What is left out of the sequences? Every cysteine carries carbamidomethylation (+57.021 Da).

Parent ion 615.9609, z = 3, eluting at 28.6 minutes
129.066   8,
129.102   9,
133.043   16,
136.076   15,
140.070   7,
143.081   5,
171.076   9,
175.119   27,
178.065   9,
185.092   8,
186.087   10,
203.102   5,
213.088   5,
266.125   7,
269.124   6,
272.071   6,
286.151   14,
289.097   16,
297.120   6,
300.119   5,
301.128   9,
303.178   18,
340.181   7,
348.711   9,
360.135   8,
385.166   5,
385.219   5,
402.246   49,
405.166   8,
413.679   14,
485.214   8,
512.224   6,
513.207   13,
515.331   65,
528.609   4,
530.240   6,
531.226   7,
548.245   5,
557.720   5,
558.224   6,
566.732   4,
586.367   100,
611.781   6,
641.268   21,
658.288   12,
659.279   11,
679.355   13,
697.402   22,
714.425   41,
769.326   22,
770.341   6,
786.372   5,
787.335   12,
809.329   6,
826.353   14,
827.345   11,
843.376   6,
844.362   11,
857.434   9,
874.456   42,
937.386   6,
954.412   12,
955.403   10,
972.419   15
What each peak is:
y1	175.119
y2	303.178
y3	402.246
y4	515.331
y5	586.367
y6	714.425
y7	874.456
b4	531.226
b5	659.279
b6	787.335
b7	844.362
b8	972.419
b9 2+	566.732
y2-NH3	286.151
y3-NH3	385.219
y6-NH3	697.402
y7-NH3	857.434
b2-H2O	213.088
b4-H2O	513.207
b5-H2O	641.268
b6-H2O	769.326
b6-H2O 2+	385.166
b7-H2O	826.353
b7-H2O 2+	413.679
b8-H2O	954.412
b9-H2O 2+	557.720
a2	203.102
int. QG	186.087
int. HQ	266.125
int. QC	289.097
int. YH	301.128
int. CQA	360.135
int. TYHQ	530.240
imm. C(cam)	133.043
imm. Y	136.076
b9-H2O 2+ M+1	558.224
Ranking:
1) ETYHQQGQCQALVQR (high)
Elemental formula: C76H120N26O26S
Theoretical neutral mass: 1844.8588 Da
Explained intensity: 76%
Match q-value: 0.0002
Neutral mass: 1844.861 Da
Order not fixed by the main ion series: E1-H4

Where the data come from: The biological material was derived from Sus scrofa domesticus. Sample conditions: material: decellularized heart extracellular matrix hydrogel. Proteins were cut into peptides with trypsin. These are HCD spectra acquired on Q Exactive HF.